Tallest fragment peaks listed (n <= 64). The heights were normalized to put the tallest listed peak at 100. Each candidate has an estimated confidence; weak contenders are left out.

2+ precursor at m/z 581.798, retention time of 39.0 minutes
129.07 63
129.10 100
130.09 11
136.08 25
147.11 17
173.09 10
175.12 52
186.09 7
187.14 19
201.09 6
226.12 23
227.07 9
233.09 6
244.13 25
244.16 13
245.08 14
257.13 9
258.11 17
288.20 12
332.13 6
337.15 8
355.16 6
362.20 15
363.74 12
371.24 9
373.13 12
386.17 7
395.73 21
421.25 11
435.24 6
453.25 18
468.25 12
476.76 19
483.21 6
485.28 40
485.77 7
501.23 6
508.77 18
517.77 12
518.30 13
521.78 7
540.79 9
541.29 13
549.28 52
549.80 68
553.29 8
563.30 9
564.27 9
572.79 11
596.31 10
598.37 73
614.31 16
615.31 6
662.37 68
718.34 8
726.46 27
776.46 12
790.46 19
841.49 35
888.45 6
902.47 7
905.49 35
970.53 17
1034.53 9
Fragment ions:
y1 +R 175.12
y2 +I 288.20
y3 +M[+15.9949] 435.24
y4 +N 549.28
y5 +L 662.37
y6 +K 790.46
y6^2 395.73
y7 +D 905.49
y7^2 453.25
y8 +E 1034.53
y8^2 517.77
y9^2 +A 553.29
b2 +GA 129.07
b3 +E 258.11
b5 +DK 501.23
b6 +L 614.31
y4-CH4SO 485.28
y5-CH4SO 598.37
y6-CH4SO 726.46
y6-CH4SO^2 363.74
y7-CH4SO 841.49
y7-NH3 888.45
y7-CH4SO^2 421.25
y8-CH4SO 970.53
y8-CH4SO^2 485.77
y8-H2O^2 508.77
b6-H2O 596.31
p-CH4SO^2 549.80
p-H2O^2 572.79
Peptide candidates:
* GAEDKLNM[+15.9949]IR [near certain, 99%]
PTMs: oxidation on M8
Elemental formula: C47H83N15O17S
Matched intensity: 61%
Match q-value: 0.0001
Neutral mass: 1161.581 Da
Probable co-eluting peptide: AGQEISTISQK/2 at m/z 581.31, with y1 147.11, b3 257.13, y3 362.20, b4 386.17, y7 776.46

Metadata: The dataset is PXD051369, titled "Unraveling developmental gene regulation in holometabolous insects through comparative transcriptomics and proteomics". Taxonomy: Bombyx mori. The sample: material: whole animal; time: egg, freshly laid (white); stage: egg. Protein digestion was performed with trypsin. Fragment spectra were generated by HCD and measured on Orbitrap Exploris 480.